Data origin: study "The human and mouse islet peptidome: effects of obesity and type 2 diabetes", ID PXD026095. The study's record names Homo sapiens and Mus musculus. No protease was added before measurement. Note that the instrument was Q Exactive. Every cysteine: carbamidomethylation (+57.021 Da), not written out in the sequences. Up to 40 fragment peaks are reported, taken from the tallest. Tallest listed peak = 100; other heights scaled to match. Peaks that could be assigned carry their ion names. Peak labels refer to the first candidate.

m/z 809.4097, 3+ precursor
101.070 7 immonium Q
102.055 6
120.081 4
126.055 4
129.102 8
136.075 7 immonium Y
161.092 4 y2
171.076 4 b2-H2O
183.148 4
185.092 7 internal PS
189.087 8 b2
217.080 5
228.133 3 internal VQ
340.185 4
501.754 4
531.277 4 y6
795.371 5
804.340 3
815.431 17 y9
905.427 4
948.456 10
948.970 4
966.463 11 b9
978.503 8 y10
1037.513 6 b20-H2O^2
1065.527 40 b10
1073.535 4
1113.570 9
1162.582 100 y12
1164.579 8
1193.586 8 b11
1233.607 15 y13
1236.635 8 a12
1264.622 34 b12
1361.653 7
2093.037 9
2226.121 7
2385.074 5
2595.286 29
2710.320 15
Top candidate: STNYRSLGSVQAPSYGARPVSSAA [90%]
Mods: none
Molecular formula: C103H164N32O36
Bond coverage: 9 of 23
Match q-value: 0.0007
Protein match: Keratin, type I cytoskeletal 18 (KRT18, P05783)
Protein positions: 10-33
Precursor neutral mass: 2425.207 Da
Stretches of unproven order: S1-T2, N3-S9, P13-S14, G16-R18, P19-S22